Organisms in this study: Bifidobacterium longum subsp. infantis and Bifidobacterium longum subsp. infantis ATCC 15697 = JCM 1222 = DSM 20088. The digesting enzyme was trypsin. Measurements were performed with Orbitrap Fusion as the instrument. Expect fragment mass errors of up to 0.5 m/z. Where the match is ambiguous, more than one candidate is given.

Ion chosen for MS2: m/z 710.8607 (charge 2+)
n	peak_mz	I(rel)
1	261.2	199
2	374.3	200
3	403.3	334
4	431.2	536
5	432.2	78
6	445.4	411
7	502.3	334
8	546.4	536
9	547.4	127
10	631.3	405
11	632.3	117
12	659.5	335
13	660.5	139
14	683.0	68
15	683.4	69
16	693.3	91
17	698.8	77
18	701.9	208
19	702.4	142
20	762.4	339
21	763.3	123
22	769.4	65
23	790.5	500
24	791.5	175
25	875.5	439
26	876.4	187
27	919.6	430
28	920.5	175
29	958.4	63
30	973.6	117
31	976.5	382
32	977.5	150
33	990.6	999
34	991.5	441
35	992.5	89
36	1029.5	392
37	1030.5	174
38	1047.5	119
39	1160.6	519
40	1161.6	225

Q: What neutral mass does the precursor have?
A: The neutral mass is 1419.707 Da, from (m/z − 1.00728) × 2.

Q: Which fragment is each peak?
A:
261.2  y2 +NK
374.3  y3 +L
445.4  y4 +A
546.4  y5 +T
659.5  y6 +L
790.5  y7 +M
919.6  y8 +E
990.6  y9 +A
431.2  b4
502.3  b5 +A
631.3  b6 +E
762.4  b7 +M
875.5  b8 +L
976.5  b9 +T
1047.5  b10 +A
1160.6  b11 +L
973.6  y9-NH3
958.4  b9-H2O
1029.5  b10-H2O
403.3  a4
701.9  p-H2O^2
432.2  b4 13C
547.4  y5 13C
632.3  b6 13C
660.5  y6 13C
763.3  b7 13C
791.5  y7 13C
876.4  b8 13C
920.5  y8 13C
977.5  b9 13C
991.5  y9 13C
1161.6  b11 13C

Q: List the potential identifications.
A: [Gln->pyro-Glu]-QYGVAEMLTALNK (confident)